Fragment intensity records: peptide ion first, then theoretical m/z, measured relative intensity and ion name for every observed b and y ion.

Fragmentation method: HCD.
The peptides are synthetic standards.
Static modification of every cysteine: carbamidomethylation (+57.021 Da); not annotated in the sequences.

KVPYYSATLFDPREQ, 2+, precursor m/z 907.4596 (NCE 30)
228.171=3% (b2)
529.273=100% (y4)
644.300=2% (y5)
791.368=4% (y6)
793.878=7% (y13++)
904.452=3% (y7)
1005.500=5% (y8)
1076.537=3% (y9)
1163.569=7% (y10)
1285.646=7% (b11)
1326.632=6% (y11)
1489.696=2% (y12)
1586.749=6% (y13)

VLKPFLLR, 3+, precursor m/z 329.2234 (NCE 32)
175.119=24% (y1)
288.203=13% (y2)
323.208=11% (y5++)
387.255=2% (y6++)
401.287=16% (y3)
548.355=20% (y4)
645.408=100% (y5)

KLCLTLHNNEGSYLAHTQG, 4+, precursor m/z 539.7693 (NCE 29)
204.098=3% (y2)
242.186=6% (b2)
305.146=19% (y3)
313.666=9% (y6++)
395.198=9% (y7++)
402.217=8% (b3)
433.749=3% (b7++)
442.204=15% (y4)
456.563=7% (b12+++)
490.771=10% (b8++)
513.242=60% (y5)
514.243=12% (y14+++)
515.301=6% (b4)
547.792=50% (b9++)
612.314=41% (b10++)
616.349=5% (b5)
626.326=59% (y6)
640.824=76% (b11++)
651.660=12% (b17+++)
684.340=100% (b12++)
694.346=12% (b18+++)
765.872=29% (b13++)
789.389=14% (y7)
866.492=9% (b7)

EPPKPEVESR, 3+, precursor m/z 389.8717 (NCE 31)
175.119=6% (y1)
227.103=8% (b2)
262.151=22% (y2)
358.682=20% (y6++)
391.194=20% (y3)
422.730=10% (y7++)
452.250=2% (b4)
471.256=5% (y8++)
490.262=18% (y4)
619.305=10% (y5)
716.357=100% (y6)
844.452=2% (y7)

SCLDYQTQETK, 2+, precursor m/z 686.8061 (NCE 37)
147.113=11% (y1)
248.070=100% (b2)
248.160=26% (y2)
361.154=6% (b3)
377.203=13% (y3)
476.181=9% (b4)
505.262=15% (y4)
606.309=43% (y5)
734.368=11% (y6)
897.431=26% (y7)
1012.458=28% (y8)
1125.542=20% (y9)

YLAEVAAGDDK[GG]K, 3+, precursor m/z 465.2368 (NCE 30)
147.113=29% (y1)
277.155=36% (b2)
310.156=5% (y4++)
338.667=7% (y5++)
348.192=16% (b3)
374.185=10% (y6++)
389.251=47% (y2)
409.704=5% (y7++)
459.238=6% (y8++)
477.234=28% (b4)
504.278=37% (y3)
576.303=24% (b5)
619.305=50% (y4)
647.340=15% (b6)
676.326=100% (y5)
747.363=67% (y6)
818.400=48% (y7)
917.469=16% (y8)

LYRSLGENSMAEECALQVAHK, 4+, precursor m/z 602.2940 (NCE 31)
147.113=22% (y1)
277.155=3% (b2)
284.172=39% (y2)
348.214=2% (y6++)
355.209=38% (y3)
383.732=2% (y7++)
410.222=6% (b7++)
419.208=2% (y11+++)
433.256=8% (b3)
454.277=37% (y4)
463.747=20% (y8++)
467.243=12% (b8++)
510.759=30% (b9++)
520.288=13% (b4)
528.269=24% (y9++)
582.336=50% (y5)
592.790=32% (y10++)
611.798=3% (b11++)
628.309=100% (y11++)
633.372=27% (b5)
676.319=3% (b12++)
690.393=31% (b6)
693.829=37% (y12++)
695.420=45% (y6)
737.345=24% (y13++)
766.457=41% (y7)
794.366=10% (y14++)
819.436=69% (b7)
926.488=39% (y8)
933.479=28% (b8)
1020.511=24% (b9)
1055.530=27% (y9)
1151.551=6% (b10)
1184.573=14% (y10)
1255.610=11% (y11)

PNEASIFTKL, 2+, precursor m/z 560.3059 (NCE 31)
132.102=14% (y1)
212.103=100% (b2)
260.197=79% (y2)
341.146=82% (b3)
361.245=50% (y3)
412.183=54% (b4)
499.215=26% (b5)
508.313=64% (y4)
612.299=18% (b6)
621.397=17% (y5)
708.429=44% (y6)
759.367=17% (b7)
779.466=46% (y7)
860.415=8% (b8)
908.509=64% (y8)
988.510=6% (b9)
1022.552=100% (y9)

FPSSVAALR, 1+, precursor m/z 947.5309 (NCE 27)
175.119=100% (y1)
288.203=14% (y2)
359.240=18% (y3)
430.277=33% (y4)
518.261=25% (b5)
589.298=46% (b6)
616.378=20% (y6)
660.335=42% (b7)
703.410=29% (y7)
773.419=43% (b8)

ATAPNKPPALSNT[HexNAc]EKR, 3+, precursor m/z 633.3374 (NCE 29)
173.092=2% (b2)
175.119=2% (y1)
303.214=2% (y2)
583.320=2% (b6)
658.346=2% (y10++)
827.942=7% (y13++)
848.462=100% (b9)
863.460=4% (y14++)
937.458=1% (y6)
1315.685=2% (y10)

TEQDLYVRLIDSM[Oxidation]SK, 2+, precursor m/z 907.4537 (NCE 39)
147.113=76% (y1)
231.098=66% (b2)
234.145=100% (y2)
381.180=16% (y3)
468.212=42% (y4)
474.183=50% (b4)
583.239=10% (y5)
587.267=15% (b5)
750.330=14% (b6)
849.399=11% (b7)
1005.500=32% (b8)
1118.584=13% (b9)
1227.640=13% (y10)
1231.668=12% (b10)
1346.695=75% (b11)
1433.727=10% (b12)

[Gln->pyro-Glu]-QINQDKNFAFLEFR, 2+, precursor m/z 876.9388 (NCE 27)
175.119=27% (y1)
225.123=9% (b2)
322.187=97% (y2)
339.166=28% (b3)
451.230=48% (y3)
467.225=18% (b4)
486.233=4% (b8++)
564.314=49% (y4)
582.252=27% (b5)
586.317=38% (y9++)
643.830=13% (y10++)
707.859=16% (y11++)
710.347=5% (b6)
711.382=75% (y5)
764.881=41% (y12++)
782.420=66% (y6)
824.390=23% (b7)
929.488=68% (y7)
971.458=18% (b8)
1042.495=10% (b9)
1043.531=100% (y8)
1171.626=33% (y9)
1189.564=7% (b10)
1286.653=30% (y10)
1302.648=5% (b11)
1414.711=6% (y11)
1431.690=10% (b12)
1578.759=3% (b13)